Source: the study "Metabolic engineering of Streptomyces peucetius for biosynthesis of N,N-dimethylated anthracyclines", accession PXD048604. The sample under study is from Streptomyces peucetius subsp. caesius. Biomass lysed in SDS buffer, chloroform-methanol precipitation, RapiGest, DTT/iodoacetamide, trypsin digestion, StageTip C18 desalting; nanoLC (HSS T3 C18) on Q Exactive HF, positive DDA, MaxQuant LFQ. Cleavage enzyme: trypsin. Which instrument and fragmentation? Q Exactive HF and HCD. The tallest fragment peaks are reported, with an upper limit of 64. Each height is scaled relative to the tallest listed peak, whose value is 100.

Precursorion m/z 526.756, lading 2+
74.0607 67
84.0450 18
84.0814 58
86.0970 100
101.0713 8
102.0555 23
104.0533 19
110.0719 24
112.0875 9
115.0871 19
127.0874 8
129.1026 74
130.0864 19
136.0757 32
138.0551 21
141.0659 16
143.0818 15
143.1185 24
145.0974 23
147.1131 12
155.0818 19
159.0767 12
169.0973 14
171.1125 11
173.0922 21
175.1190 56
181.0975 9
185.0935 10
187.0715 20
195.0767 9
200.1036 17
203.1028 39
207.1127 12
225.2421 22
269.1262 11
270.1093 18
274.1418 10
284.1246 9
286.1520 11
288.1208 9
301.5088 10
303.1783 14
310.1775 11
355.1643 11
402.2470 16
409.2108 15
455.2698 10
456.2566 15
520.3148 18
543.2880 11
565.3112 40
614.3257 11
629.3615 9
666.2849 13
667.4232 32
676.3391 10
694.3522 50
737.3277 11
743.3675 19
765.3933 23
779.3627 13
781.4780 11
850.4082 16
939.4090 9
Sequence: ADTAEYVQR - 0.99
Chemical formula: C44H69N13O17 | Theoretical neutral mass: 1051.4934 Da | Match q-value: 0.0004 | From protein: Large Ala/Glu-rich protein (OGH68_25180, A0ABY6IBR4) | Protein positions: 869-877 | Taxon: Streptomyces peucetius | Neutral mass: 1051.497 Da
Peak identities:
74.0607 67 <immonium T>
84.0450 18 <immonium E-H2O>
84.0814 58 <unassigned>
86.0970 100 <unassigned>
101.0713 8 <immonium Q>
102.0555 23 <immonium E>
104.0533 19 <unassigned>
110.0719 24 <unassigned>
112.0875 9 <immonium R-NH3>
115.0871 19 <unassigned>
127.0874 8 <unassigned>
129.1026 74 <unassigned>
130.0864 19 <unassigned>
136.0757 32 <immonium Y>
138.0551 21 <unassigned>
141.0659 16 <unassigned>
143.0818 15 <unassigned>
143.1185 24 <unassigned>
145.0974 23 <unassigned>
147.1131 12 <unassigned>
155.0818 19 <unassigned>
159.0767 12 <a_2>
169.0973 14 <unassigned>
171.1125 11 <unassigned>
173.0922 21 <unassigned>
175.1190 56 <y_1>
181.0975 9 <unassigned>
185.0935 10 <unassigned>
187.0715 20 <b_2>
195.0767 9 <unassigned>
200.1036 17 <unassigned>
203.1028 39 <unassigned>
207.1127 12 <unassigned>
225.2421 22 <unassigned>
269.1262 11 <unassigned>
270.1093 18 <b_3-H2O>
274.1418 10 <unassigned>
284.1246 9 <unassigned>
286.1520 11 <y_2-NH3>
288.1208 9 <b_3>
301.5088 10 <unassigned>
303.1783 14 <y_2>
310.1775 11 <unassigned>
355.1643 11 <unassigned>
402.2470 16 <y_3>
409.2108 15 <unassigned>
455.2698 10 <unassigned>
456.2566 15 <unassigned>
520.3148 18 <unassigned>
543.2880 11 <unassigned>
565.3112 40 <y_4>
614.3257 11 <unassigned>
629.3615 9 <unassigned>
666.2849 13 <unassigned>
667.4232 32 <unassigned>
676.3391 10 <y_5-H2O>
694.3522 50 <y_5>
737.3277 11 <unassigned>
743.3675 19 <unassigned>
765.3933 23 <y_6>
779.3627 13 <unassigned>
781.4780 11 <unassigned>
850.4082 16 <unassigned>
939.4090 9 <unassigned>